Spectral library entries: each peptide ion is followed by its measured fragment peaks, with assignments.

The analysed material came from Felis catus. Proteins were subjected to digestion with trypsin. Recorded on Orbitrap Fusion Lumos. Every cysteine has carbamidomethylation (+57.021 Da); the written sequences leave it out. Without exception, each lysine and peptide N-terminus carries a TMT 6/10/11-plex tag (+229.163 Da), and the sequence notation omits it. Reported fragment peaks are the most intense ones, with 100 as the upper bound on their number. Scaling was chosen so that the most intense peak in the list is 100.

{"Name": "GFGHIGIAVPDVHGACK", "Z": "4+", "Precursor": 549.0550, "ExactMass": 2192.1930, "ions": [[102.055, 2.6], [110.071, 75.1, "Imm-H"], [120.080, 5.2, "Imm-F"], [136.075, 9.6], [143.117, 6.4, "IG-CO internal"], [166.060, 5.4], [171.112, 11.0, "IG internal"], [175.118, 7.1], [183.149, 2.6], [185.092, 3.5, "PD-CO internal"], [185.128, 4.1, "IA internal"], [195.087, 5.6, "GH internal"], [213.086, 14.0, "PD internal"], [220.107, 4.2], [230.169, 23.7, "intact tag"], [237.134, 12.2, "VH internal"], [242.149, 28.4, "GIA internal"], [248.180, 5.5], [284.196, 3.2, "IGI internal"], [300.676, 56.4], [312.155, 7.7, "VPD internal"], [314.172, 7.1], [314.673, 68.1, "b4++"], [314.694, 3.3], [340.699, 2.6], [341.218, 2.9, "GIAV internal"], [357.217, 3.7], [368.684, 6.2], [371.215, 12.2, "b5++"], [376.275, 21.1, "y1"], [387.255, 2.7], [399.225, 3.3], [399.726, 58.7, "b6++"], [400.712, 3.3], [401.215, 56.6, "y5++"], [416.250, 2.7, "b2-H2O"], [421.218, 5.1], [430.286, 2.4], [433.231, 4.8], [433.264, 3.2], [434.260, 5.1, "b2"], [442.271, 18.0], [449.213, 8.7, "PDVH internal"], [450.749, 25.9, "y6++"], [451.285, 2.4], [456.268, 29.7, "b7++"], [463.282, 2.5, "a3"], [477.324, 2.6], [477.788, 3.6], [482.781, 2.8, "b8-H2O++"], [489.356, 3.0], [490.278, 4.2], [491.281, 73.8, "b3"], [506.236, 3.4, "PDVHG internal"], [508.262, 3.6, "y7++"], [527.323, 3.0], [536.305, 20.1, "y2"], [540.817, 2.4], [541.321, 14.0, "b9++"], [552.275, 4.2], [554.323, 2.5], [556.288, 7.8], [556.789, 65.8, "y8++"], [561.270, 15.3], [577.272, 3.2, "PDVHGA internal"], [584.351, 7.6], [600.344, 22.4, "a4"], [606.324, 12.9, "y9++"], [607.342, 18.3, "y3"], [627.335, 3.3], [628.339, 63.9, "b4"], [639.307, 9.3], [641.841, 8.9, "y10++"], [647.359, 7.2, "b11++"], [663.362, 6.6], [664.363, 100.0, "y4"], [676.332, 2.3], [681.411, 3.6], [713.413, 3.6], [718.348, 3.0], [724.333, 18.2], [726.893, 10.2, "y12++"], [736.361, 28.2], [741.423, 5.1, "b5"], [767.377, 5.5], [789.424, 2.4], [795.370, 25.2], [798.444, 6.2, "b6"], [801.422, 26.7, "y5"], [900.489, 9.2, "y6"], [908.452, 3.7], [909.458, 5.3], [938.530, 6.5], [942.529, 3.5], [955.447, 2.5], [982.561, 5.6, "b8"], [1015.516, 4.5, "y7"], [1081.634, 3.6, "b9"], [1111.562, 2.3], [1112.568, 41.7, "y8"]]}
Probability correct: 99%

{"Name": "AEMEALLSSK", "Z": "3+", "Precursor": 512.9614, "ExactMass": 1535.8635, "ions": [[101.070, 1.7], [102.054, 3.6, "Imm-E"], [104.052, 1.9, "Imm-M"], [110.071, 6.4], [120.080, 11.2], [136.075, 9.0], [136.081, 1.9], [155.081, 2.0], [159.091, 1.8], [173.128, 1.9, "LS-CO internal"], [182.080, 2.4], [183.112, 1.9, "LS-H2O internal"], [186.086, 1.7], [199.180, 2.0], [200.102, 3.0], [201.086, 3.0, "EA internal"], [201.122, 2.2, "LS internal"], [213.086, 2.7], [230.169, 19.6, "intact tag"], [248.180, 1.8], [255.144, 1.9], [301.206, 3.4, "b1"], [313.712, 2.6], [315.258, 2.5], [329.238, 2.3], [333.183, 2.1], [343.253, 5.3], [344.212, 2.6], [345.669, 3.2], [376.275, 38.4, "y1"], [376.302, 1.9], [381.187, 2.4], [398.238, 2.2], [400.275, 3.7], [414.290, 1.7], [428.304, 2.0], [430.249, 10.5, "b2"], [441.198, 1.9], [442.320, 1.8], [445.296, 2.4, "y2-H2O"], [456.338, 4.1], [457.296, 3.8], [458.280, 2.8], [463.306, 30.2, "y2"], [463.344, 1.7], [468.280, 1.7], [473.292, 1.8], [489.358, 13.4], [490.319, 2.7], [499.342, 2.3], [518.258, 5.2], [528.333, 2.7], [529.316, 1.7], [530.291, 5.3], [532.328, 3.5, "y3-H2O"], [539.338, 3.5], [546.380, 1.8], [549.335, 2.0], [550.338, 80.5, "y3"], [556.364, 9.9], [560.323, 2.5], [561.289, 10.9, "b3"], [568.363, 4.0], [570.424, 1.9], [589.330, 3.3], [604.365, 4.9], [617.326, 18.3], [626.444, 2.7], [627.443, 5.7], [640.458, 2.4], [641.418, 2.3], [643.393, 2.9], [645.412, 4.2, "y4-H2O"], [655.433, 4.1], [657.368, 2.4], [662.336, 4.7, "a4"], [663.422, 24.3, "y4"], [666.366, 2.4], [675.381, 1.7], [681.345, 1.7], [681.448, 5.3], [686.389, 4.8], [690.331, 55.3, "b4"], [693.354, 4.9], [694.357, 12.7], [703.430, 2.4], [720.372, 1.8], [730.411, 10.2], [733.374, 11.2, "a5"], [752.481, 1.8], [755.422, 2.6], [760.368, 2.5], [761.368, 100.0, "b5"], [776.505, 1.7, "y5"], [798.489, 3.1], [807.438, 3.8], [813.450, 1.8], [846.457, 7.8, "a6"], [866.435, 1.8], [874.451, 46.9, "b6"]]}
Probability correct: 99%